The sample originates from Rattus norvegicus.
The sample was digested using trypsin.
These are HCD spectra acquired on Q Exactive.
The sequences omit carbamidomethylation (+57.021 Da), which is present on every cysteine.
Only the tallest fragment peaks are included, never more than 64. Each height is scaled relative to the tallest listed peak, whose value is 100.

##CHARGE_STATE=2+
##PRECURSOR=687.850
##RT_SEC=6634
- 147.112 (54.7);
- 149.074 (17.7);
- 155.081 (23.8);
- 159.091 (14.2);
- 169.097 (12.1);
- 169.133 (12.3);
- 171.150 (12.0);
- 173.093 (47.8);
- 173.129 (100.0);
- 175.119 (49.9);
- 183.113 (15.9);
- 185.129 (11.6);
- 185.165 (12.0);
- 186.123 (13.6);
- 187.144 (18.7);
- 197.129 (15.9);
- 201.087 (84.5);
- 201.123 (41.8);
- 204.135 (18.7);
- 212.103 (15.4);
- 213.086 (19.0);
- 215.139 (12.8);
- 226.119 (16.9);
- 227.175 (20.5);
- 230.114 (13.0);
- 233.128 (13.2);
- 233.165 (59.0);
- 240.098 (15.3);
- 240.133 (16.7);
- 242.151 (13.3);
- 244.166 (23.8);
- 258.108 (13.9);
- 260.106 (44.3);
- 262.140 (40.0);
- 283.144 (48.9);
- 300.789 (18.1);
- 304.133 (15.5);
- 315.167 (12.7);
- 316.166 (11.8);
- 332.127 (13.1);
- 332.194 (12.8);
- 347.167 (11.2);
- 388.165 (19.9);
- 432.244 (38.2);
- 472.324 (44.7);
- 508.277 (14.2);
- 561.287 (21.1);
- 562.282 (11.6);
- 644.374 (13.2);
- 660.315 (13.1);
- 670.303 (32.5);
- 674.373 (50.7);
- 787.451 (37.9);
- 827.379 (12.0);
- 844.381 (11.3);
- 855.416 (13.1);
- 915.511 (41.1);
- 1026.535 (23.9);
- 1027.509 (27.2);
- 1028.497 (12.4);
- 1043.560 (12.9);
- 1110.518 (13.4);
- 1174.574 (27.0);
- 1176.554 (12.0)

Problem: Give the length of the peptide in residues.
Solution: 12 amino acid residues.

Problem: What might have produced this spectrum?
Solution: AEMQQILQ[+0.9840]GLDK - 0.99

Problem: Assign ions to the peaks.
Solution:
y1+	147.112
a2+	173.093
b2+	201.087
y2+	262.140
a3+	304.133
b3+	332.127
internal MQQ	388.165
y4+	432.244
y5+	561.287
y6+	674.373
y7+	787.451
y8+	915.511
y9-NH3+	1026.535
y9+	1043.560

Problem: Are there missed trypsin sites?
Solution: Missed cleavages: none.

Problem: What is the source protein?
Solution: Argininosuccinate lyase (Asl, P20673), residues 58 to 69.

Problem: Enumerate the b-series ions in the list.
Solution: b2 and b3.